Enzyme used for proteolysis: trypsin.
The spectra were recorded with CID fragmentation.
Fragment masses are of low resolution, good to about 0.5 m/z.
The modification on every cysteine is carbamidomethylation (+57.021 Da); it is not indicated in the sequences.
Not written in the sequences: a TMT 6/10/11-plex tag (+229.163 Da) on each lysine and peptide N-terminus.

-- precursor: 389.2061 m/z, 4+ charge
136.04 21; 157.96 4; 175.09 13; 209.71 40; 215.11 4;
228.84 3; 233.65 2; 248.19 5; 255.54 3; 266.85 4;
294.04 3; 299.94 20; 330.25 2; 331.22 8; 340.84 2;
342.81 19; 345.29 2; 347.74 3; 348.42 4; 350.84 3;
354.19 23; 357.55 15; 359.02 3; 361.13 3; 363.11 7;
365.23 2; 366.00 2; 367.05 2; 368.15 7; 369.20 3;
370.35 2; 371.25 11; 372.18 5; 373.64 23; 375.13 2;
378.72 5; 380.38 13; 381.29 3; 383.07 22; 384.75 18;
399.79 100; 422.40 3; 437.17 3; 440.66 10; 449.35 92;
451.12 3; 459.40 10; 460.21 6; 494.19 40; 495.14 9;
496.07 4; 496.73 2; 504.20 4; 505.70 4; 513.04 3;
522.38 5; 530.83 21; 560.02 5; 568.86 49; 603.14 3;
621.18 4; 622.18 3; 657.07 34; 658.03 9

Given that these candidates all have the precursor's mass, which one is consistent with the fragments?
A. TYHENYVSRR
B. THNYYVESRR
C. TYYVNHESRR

C, i.e. TYYVNHESRR. The counts of b and y ions that match are 10 for A, 8 for B and 16 for C.

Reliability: 0.99
Annotation: Imm-Y at 136.04, y1+ at 175.09, y3++ at 209.71, y7+++ at 299.94, y2+ or b1+ at 331.22, y5++ at 342.81, y8+++ at 354.19, precursor-H2O++++ at 384.75, y6++ at 399.79, y7-NH3++ or y7-H2O++ at 440.66, y7++ at 449.35, b2+ at 494.19, b2+ isotope at 495.14, b6++ at 504.20, y8++ at 530.83, b7++ at 568.86